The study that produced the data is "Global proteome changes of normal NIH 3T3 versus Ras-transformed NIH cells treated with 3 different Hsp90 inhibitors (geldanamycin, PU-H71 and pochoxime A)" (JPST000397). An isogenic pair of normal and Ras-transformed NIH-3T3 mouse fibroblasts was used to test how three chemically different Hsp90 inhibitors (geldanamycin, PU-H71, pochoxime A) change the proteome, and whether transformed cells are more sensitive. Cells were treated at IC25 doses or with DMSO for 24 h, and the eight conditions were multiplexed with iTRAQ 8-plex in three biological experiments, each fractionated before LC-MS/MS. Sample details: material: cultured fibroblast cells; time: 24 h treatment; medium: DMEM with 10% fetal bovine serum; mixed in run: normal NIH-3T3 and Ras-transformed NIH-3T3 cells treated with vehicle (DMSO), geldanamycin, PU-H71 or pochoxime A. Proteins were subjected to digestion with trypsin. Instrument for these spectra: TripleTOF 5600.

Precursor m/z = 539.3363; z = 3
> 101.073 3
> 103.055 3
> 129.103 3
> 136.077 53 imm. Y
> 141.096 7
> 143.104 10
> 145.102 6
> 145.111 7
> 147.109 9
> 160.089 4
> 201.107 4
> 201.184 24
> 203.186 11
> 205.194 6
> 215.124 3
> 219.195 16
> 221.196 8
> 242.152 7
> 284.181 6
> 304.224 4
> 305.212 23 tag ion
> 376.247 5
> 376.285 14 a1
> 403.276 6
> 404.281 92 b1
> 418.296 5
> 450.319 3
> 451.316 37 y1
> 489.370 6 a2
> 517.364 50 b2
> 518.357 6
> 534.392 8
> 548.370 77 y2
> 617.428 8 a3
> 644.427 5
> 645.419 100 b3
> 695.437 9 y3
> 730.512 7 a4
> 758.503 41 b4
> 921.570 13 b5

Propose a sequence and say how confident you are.
(itraq8)-VIQIYFPK(itraq8) (prob. 0.99)

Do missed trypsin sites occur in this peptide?
No site was missed.